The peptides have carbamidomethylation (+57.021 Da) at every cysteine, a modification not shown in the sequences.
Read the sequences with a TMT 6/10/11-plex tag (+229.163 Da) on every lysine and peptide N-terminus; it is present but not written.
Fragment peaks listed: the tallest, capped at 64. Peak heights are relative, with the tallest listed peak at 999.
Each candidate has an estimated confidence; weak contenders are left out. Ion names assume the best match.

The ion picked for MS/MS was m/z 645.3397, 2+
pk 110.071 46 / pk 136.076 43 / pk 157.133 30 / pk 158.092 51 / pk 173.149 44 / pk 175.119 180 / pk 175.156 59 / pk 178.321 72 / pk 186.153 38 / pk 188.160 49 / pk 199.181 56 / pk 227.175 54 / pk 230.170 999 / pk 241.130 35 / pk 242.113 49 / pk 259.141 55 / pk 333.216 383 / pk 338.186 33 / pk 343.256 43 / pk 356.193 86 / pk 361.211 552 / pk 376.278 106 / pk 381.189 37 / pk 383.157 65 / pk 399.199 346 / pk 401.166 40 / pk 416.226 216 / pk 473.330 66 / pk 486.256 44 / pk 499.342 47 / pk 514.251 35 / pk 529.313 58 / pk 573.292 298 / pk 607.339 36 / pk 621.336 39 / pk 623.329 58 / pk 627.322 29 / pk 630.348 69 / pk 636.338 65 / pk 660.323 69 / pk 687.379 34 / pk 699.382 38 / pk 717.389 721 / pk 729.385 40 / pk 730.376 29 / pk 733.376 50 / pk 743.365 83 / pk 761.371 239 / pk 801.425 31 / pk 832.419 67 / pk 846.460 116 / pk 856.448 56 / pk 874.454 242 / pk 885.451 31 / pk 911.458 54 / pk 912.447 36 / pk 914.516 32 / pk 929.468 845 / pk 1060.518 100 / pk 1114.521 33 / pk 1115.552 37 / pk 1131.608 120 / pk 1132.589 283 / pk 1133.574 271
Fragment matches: y1 +R (175.119), y4 +PGS (416.226), y5 +L (529.313), y7 +ST (717.389), y8 +D (832.419), y9 +P (929.468), b1 +M (361.211), b3 +PD (573.292), b4 +S (660.323), b5 +T (761.371), b6 +L (874.454), b9 +PGS (1115.552), y1-NH3 (158.092), y4-NH3 (399.199), y7-H2O (699.382), y9-H2O (911.458), y9-NH3 (912.447), b5-H2O (743.365), b6-H2O (856.448), a1 (333.216), a5 (733.376), a6 (846.460), parent-H2O 2+ (636.338), int. PGS (242.113), int. PDST (401.166), int. PDSTL (514.251), whole tag (230.170)
Interpretation: MPDSTLPGSR (0.99)
Modified residues: only the fixed ones
Elemental formula: C51[13C]4H93N14[15N]O18S
Calculated mass: 1288.6648 Da
Explained intensity: 72%
Organism: Homo sapiens
Residues the ladder does not order: P7-S9

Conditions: Sample organism: Homo sapiens. Recorded for this sample: material: cultured cells. Protein digestion was performed with trypsin. The peptide ions were fragmented by HCD; the mass spectrometer was Orbitrap Fusion Lumos.